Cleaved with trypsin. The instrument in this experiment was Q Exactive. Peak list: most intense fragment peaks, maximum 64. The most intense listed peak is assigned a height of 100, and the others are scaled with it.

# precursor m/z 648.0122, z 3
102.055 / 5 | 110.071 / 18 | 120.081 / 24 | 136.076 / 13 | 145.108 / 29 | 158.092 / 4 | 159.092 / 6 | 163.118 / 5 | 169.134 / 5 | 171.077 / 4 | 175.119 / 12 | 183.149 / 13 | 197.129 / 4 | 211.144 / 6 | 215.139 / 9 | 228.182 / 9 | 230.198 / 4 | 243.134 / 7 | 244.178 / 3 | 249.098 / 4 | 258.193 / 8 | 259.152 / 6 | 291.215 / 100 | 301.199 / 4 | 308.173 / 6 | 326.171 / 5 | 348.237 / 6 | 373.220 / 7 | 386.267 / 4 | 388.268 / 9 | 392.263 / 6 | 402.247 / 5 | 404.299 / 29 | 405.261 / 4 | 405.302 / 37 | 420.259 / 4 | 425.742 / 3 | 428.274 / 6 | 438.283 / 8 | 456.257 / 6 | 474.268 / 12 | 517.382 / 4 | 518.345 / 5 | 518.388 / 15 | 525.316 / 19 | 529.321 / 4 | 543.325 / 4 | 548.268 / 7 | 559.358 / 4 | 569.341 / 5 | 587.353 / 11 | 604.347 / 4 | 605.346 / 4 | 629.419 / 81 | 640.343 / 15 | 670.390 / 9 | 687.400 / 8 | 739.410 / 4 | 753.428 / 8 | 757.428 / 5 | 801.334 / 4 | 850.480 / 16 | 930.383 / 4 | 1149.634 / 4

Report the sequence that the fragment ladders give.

The precursor at m/z 648.0122 with charge 3+ has a neutral mass of 1941.015 Da.

We read the y series from the C-terminus, starting from water plus a proton (19.018):
y1 291.215: +272.197 = K(+144.10)
y2 438.283: +147.068 = F
y3 525.316: +87.033 = S
y4 640.343: +115.027 = D
y5 753.428: +113.085 = L/I
y6 850.480: +97.052 = P
The whole peptide (MH+) lies 1091.54 above the last y ion, matching a gap, left open

b ions: N-terminus first, starting mass one proton (1.007):
b1 258.193: +257.186 = L/I with the terminal +144.10
b2 373.220: +115.027 = D
b3 474.268: +101.048 = T
b4 587.353: +113.085 = L/I

The complement of y 850.480 lies 505.20 from b 587.353: a gap, left open

Reading, N- to C-terminus: [+144.1021]-LDTL(505.20 Da)PLDSFK[+144.1021] (unresolved stretches are given as masses). L stands for leucine or isoleucine, which have the same mass.

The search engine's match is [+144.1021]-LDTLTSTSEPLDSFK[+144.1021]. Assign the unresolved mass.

The gap of 505.20 is TSTSE, calculated 505.202.
Whole peptide: calculated 1941.019 Da, measured 1941.015.

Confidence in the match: confident
Peak assignments: 291.215 (y1) | 145.108 (cleaved tag) | 120.081 (imm. F) | 525.316 (y3) | 850.480 (y6) | 640.343 (y4) | 474.268 (b3) | 587.353 (b4) | 670.390 (b5-H2O) | 753.428 (y5) | 438.283 (y2) | 258.193 (b1) | 373.220 (b2) | 456.257 (b3-H2O) | 569.341 (b4-H2O) | 102.055 (imm. E) | 757.428 (b6-H2O) | 326.171 (internal PLD) | 230.198 (a1) | 559.358 (a4) | 425.742 (y6²⁺)